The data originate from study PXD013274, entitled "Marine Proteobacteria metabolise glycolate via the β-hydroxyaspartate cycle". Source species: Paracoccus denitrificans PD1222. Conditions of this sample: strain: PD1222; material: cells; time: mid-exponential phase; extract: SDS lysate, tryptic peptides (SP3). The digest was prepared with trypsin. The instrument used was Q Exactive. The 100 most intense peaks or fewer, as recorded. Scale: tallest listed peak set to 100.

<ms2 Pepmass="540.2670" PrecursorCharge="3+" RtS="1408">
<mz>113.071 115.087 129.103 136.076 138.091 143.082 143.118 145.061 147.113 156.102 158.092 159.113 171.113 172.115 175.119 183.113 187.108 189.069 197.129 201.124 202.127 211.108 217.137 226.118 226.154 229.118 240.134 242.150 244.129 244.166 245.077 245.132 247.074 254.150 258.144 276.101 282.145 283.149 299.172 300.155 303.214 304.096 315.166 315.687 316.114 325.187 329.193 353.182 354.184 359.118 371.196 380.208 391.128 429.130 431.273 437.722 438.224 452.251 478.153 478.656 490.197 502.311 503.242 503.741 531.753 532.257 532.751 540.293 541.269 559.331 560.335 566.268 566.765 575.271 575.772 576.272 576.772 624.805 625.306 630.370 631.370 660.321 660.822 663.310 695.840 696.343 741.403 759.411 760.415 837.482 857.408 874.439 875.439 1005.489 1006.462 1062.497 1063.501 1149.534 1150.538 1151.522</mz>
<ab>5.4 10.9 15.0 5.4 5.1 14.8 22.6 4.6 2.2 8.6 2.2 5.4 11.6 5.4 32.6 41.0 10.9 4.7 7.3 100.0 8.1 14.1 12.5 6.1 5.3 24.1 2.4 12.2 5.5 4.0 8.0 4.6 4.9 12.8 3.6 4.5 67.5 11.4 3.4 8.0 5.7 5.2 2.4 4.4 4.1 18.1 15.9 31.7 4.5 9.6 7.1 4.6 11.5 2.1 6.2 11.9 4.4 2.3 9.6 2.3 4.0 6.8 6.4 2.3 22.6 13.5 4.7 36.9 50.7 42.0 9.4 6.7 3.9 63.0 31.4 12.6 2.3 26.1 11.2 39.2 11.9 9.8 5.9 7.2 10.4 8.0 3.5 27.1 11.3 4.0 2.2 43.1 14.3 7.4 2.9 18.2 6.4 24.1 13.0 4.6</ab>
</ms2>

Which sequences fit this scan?
  EVAAVSGMDEAGAQKR: almost certain, 99%

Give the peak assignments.
a2 at 201.124, b3-H2O at 282.145, y11^2 at 575.271, y8 at 874.439, y5 at 559.331, y6 at 630.370, y1 at 175.119, b4-H2O at 353.182, y11^2 iso1 at 575.772, y7 at 759.411, y12^2 at 624.805, y11 at 1149.534, b2 at 229.118, internal-VA-CO at 143.118, y10^2 at 531.753, y10 at 1062.497, internal-AA at 143.082, y8 iso1 at 875.439, b2-H2O at 211.108, y10^2 iso1 at 532.257, y11 iso1 at 1150.538, y11^2 iso2 at 576.272, internal-VAA at 242.150, y6 iso1 at 631.370, y8^2 at 437.722, internal-VA at 171.113, internal-SGMD at 391.128, b3-H2O iso1 at 283.149, y7 iso1 at 760.415, y12^2 iso1 at 625.306, internal-VS at 187.108, internal-AA-CO at 115.087, y14^2 at 695.840, y13^2 at 660.321, y5 iso1 at 560.335, a2 iso1 at 202.127, y14^2 iso1 at 696.343, b3 at 300.155, internal-DE at 245.077, b4 at 371.196, y4 at 502.311, y11-H2O^2 at 566.268, y10 iso1 at 1063.501, y9^2 at 503.242, y3 at 431.273, internal-VSG-H2O at 226.118, y13^2 iso1 at 660.822, y2 at 303.214, internal-VSG at 244.129, internal-VS-CO at 159.113, internal-GMD at 304.096, internal-MD at 247.074, internal-GM at 189.069, y7^2 at 380.208, internal-SG at 145.061, internal-SGM at 276.101, b4-H2O iso1 at 354.184, y8^2 iso1 at 438.224, y6^2 at 315.687, internal-DEA at 316.114, y11-H2O^2 iso1 at 566.765, internal-AVS at 258.144, y7-H2O at 741.403, internal-AVS-H2O at 240.134, internal-AVSG at 315.166, b5-H2O at 452.251, y11^2 iso3 at 576.772, y9^2 iso1 at 503.741, y8-NH3 at 857.408, y1-NH3 at 158.092

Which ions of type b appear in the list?
b2, b3 and b4.

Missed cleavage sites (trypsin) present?
1 found, after K15.

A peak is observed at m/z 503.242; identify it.
The ion observed at m/z 503.242 is y9^2. It represents the last 9 residues (MDEAGAQKR), charge 2+.

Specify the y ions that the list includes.
y1, y2, y3, y4, y5, y6, y7, y8, y9, y10, y11, y12, y13 and y14.